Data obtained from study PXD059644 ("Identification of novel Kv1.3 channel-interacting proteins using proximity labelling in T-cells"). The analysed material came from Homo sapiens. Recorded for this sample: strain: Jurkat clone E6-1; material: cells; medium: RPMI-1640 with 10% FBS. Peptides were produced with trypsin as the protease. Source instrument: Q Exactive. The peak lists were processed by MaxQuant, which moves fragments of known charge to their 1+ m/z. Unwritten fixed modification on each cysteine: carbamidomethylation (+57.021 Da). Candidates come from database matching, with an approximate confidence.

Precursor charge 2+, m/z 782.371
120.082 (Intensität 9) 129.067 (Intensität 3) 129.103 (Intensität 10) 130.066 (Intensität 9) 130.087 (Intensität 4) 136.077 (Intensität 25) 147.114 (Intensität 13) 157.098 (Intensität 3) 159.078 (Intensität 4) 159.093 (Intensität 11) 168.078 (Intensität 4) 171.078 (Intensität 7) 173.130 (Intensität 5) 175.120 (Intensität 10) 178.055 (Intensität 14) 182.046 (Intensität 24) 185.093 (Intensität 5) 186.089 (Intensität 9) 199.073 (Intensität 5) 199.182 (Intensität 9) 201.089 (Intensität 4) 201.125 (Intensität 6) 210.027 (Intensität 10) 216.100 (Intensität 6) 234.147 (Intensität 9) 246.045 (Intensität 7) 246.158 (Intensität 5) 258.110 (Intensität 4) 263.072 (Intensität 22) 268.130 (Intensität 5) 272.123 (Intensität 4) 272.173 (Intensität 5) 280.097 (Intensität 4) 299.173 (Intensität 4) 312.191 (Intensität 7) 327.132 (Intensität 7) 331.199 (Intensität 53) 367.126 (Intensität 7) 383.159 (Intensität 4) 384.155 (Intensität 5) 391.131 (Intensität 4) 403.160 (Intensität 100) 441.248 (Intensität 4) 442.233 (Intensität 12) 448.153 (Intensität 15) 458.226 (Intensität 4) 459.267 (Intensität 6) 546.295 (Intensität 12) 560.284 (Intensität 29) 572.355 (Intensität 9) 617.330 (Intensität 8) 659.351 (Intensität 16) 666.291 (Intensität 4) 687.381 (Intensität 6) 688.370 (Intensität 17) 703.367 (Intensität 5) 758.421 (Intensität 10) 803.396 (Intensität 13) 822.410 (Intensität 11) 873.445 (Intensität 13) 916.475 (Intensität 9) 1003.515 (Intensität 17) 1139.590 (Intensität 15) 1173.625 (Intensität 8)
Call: DM(ox)QGLSLDAASQPSK
Reliability: 0.99
Theoretical neutral mass: 1562.7246 Da | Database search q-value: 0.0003 | Precursor neutral mass: 1562.727 Da | Order taken from the database: D1-M2, S11-Q12
Assigned peaks: 129.103: y1-H2O+ | 130.087: y1-NH3+ | 147.114: y1+ | 199.073: b2-CH4SO+ | 234.147: y2+ | 258.110: int DAA | 263.072: b2+ | 299.173: int QGL | 327.132: b3-CH4SO+ | 331.199: y3+ | 384.155: b4-CH4SO+ | 391.131: b3+ | 441.248: y4-H2O+ | 442.233: y4-NH3+ | 448.153: b4+ | 546.295: y5+ | 617.330: y6+ | 688.370: y7+ | 803.396: y8+ | 916.475: y9+ | 1003.515: y10+ | 1173.625: y12+